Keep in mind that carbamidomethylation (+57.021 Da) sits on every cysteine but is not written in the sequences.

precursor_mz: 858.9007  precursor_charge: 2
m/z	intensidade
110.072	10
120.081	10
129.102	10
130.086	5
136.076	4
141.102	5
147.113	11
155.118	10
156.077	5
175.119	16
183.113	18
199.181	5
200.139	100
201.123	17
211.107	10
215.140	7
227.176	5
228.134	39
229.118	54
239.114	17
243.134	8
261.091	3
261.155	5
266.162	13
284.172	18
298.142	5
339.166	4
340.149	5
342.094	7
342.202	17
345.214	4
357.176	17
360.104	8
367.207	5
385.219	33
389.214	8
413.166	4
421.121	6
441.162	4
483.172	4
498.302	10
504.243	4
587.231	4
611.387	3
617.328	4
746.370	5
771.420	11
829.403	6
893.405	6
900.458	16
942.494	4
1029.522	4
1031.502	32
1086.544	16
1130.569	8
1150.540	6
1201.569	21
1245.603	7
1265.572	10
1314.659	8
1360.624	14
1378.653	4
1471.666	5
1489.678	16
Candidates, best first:
1. NLEDDVMECLITHK (confidence 99%)
Modifications: only the fixed ones
Precursor error: +0.6 ppm
Intensity explained: 62%
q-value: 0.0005
Precursor neutral mass: 1715.787 Da
Peaks accounted for: 110.072 [imm H] | 129.102 [y1-H2O+] | 130.086 [y1-NH3+] | 147.113 [y1+] | 199.181 [internal LI-CO] | 200.139 [a2+] | 211.107 [b2-NH3+] | 215.140 [internal IT] | 227.176 [internal LI] | 228.134 [b2+] | 239.114 [internal TH] | 243.134 [internal LE] | 261.091 [internal ME] | 266.162 [y2-H2O+] | 284.172 [y2+] | 339.166 [b3-H2O+] | 340.149 [b3-NH3+] | 342.094 [internal EDD-H2O] | 357.176 [b3+] | 360.104 [internal EDD] | 367.207 [y3-H2O+] | 385.219 [y3+] | 421.121 [internal MEC] | 498.302 [y4+] | 587.231 [b5+] | 611.387 [y5+] | 771.420 [y6+] | 900.458 [y7+] | 1031.502 [y8+] | 1130.569 [y9+] | 1245.603 [y10+] | 1360.624 [y11+] | 1471.666 [y12-H2O+] | 1489.678 [y12+]

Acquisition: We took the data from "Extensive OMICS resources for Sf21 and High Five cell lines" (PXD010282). Species in the dataset: Spodoptera frugiperda and Trichoplusia ni. Digest: trypsin. Processing: isotope clusters collapsed and converted to charge 1; other peaks left as measured.